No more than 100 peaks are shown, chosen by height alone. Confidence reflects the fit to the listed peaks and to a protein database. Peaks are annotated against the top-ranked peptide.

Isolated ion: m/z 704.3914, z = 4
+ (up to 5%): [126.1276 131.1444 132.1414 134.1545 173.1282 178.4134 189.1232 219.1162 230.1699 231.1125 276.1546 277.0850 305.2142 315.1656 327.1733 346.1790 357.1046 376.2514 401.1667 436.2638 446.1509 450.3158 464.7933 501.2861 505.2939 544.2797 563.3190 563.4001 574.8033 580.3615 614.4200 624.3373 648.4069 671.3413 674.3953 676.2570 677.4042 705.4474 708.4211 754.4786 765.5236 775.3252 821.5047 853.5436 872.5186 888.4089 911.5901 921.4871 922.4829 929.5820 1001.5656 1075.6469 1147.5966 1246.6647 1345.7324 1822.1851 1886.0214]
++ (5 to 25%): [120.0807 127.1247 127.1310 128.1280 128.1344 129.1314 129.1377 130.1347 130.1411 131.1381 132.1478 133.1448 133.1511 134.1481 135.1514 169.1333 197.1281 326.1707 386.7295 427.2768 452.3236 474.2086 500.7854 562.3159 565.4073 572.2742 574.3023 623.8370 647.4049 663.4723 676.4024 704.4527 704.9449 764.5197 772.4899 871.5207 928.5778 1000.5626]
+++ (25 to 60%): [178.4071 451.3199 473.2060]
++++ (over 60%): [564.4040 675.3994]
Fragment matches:
mz,ion
451.3199,y1
564.4040,y2
663.4723,y3
764.5197,y4
911.5901,y5
376.2514,b1
505.2939,b2
562.3159,b3
675.3994,b4
871.5207,b6
1000.5626,b7
1147.5966,b8
1246.6647,b9
1345.7324,b10
647.4049,a4
169.1333,int PV-28
197.1281,int PV
277.0850,int EM[Oxidation]
326.1707,int PVE
346.1790,int M[Oxidation]VV
401.1667,int IGDD
473.2060,int PVEM[Oxidation]
572.2742,int PVEM[Oxidation]V
671.3413,int PVEM[Oxidation]VV
120.0807,immonium F
305.2142,intact tag
126.1276,tag reporter
127.1247,tag reporter
127.1310,tag reporter
128.1280,tag reporter
128.1344,tag reporter
129.1314,tag reporter
129.1377,tag reporter
130.1347,tag reporter
130.1411,tag reporter
131.1381,tag reporter
131.1444,tag reporter
132.1414,tag reporter
132.1478,tag reporter
133.1448,tag reporter
133.1511,tag reporter
134.1481,tag reporter
134.1545,tag reporter
135.1514,tag reporter
327.1733,int PVE M+1
452.3236,y1 M+1
474.2086,int PVEM[Oxidation] M+1
563.3190,b3 M+1
565.4073,y2 M+1
648.4069,a4 M+1
676.4024,b4 M+1
677.4042,b4 M+2
765.5236,y4 M+1
872.5186,b6 M+1
1001.5656,b7 M+1
Potential peptides:
1) [TMTpro]-AEGIPVEM[Oxidation]VVIGDDSAFTVLK[TMTpro] (99%)
Calculated mass: 2813.5382 Da
Error: -0.6 ppm
Cleavages seen: 14 of 20
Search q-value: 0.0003
From protein: Triokinase/FMN cyclase (TKFC, Q3LXA3)
Residues the ladder does not order: P5-V6, I11-A16

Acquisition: The origin of the sample is Homo sapiens. Sample conditions: strain: HCT116; material: cell lysate; extract: soluble fraction after 48-58 °C heat gradient; multiplexed treatments: water control, O-acetyl-ADP-ribose, ADP-ribose, nicotinamide, NAD, AMP (1 mM each). Proteins were cut into peptides with trypsin. MS instrument: Orbitrap Fusion Lumos | fragmentation: HCD.